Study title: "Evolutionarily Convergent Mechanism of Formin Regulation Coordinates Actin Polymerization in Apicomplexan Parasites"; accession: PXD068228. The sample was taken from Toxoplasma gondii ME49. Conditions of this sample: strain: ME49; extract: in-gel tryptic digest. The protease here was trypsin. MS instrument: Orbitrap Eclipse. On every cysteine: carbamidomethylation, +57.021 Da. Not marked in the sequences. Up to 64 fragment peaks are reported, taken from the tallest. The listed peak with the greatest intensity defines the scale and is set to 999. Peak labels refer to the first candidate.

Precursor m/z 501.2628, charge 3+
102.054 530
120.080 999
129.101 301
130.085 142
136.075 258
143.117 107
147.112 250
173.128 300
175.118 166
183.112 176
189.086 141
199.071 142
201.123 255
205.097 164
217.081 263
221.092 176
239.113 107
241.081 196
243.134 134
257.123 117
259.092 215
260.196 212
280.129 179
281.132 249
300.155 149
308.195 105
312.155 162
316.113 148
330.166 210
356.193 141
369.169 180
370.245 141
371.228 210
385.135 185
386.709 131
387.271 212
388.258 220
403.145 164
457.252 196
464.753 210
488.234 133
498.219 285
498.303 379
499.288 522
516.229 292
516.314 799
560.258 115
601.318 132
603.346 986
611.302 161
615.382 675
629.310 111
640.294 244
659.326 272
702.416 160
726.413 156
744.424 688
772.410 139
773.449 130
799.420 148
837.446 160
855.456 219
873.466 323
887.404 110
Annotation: 147.112 -> y1 +K | 260.196 -> y2 +L | 388.258 -> y3 +Q | 516.314 -> y4 +Q | 615.382 -> y5 +V | 308.195 -> y5 2+ | 744.424 -> y6 +E | 873.466 -> y7 +E | 201.123 -> b2 +LS | 330.166 -> b3 +E | 516.229 -> b5 +EG | 629.310 -> b6 +L | 887.404 -> b8 +EE | 129.101 -> y1-H2O | 130.085 -> y1-NH3 | 370.245 -> y3-H2O | 371.228 -> y3-NH3 | 498.303 -> y4-H2O | 499.288 -> y4-NH3 | 726.413 -> y6-H2O | 855.456 -> y7-H2O | 183.112 -> b2-H2O | 312.155 -> b3-H2O | 498.219 -> b5-H2O | 611.302 -> b6-H2O | 173.128 -> a2 | 488.234 -> a5 | 601.318 -> a6 | 189.086 -> int SE-CO | 199.071 -> int SE-H2O | 217.081 -> int SE | 241.081 -> int EE-H2O | 243.134 -> int LE | 257.123 -> int QQ | 259.092 -> int EE | 300.155 -> int EGL | 316.113 -> int EEG | 356.193 -> int VQQ | 403.145 -> int SEEG | 102.054 -> Imm-E
Suggested sequence: LSEEGLEEVQQLK
Probability correct: 99%
Modifications: none | Molecular formula: C64H108N16O25 | Calculated monoisotopic mass: 1500.7672 Da | Mass error: -0.4 ppm | Backbone bonds with an ion: 10 of 12 | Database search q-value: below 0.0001 | Precursor neutral mass: 1500.767 Da | Residues the ladder does not order: L1-S2, E4-G5
Likely co-fragmented peptide: VEKELEAVSEIVR/3 at m/z 500.95, with 175.118 -> y1 | 387.271 -> y3 | 603.346 -> y5 | 702.416 -> y6 | 773.449 -> y7 | 799.420 -> b7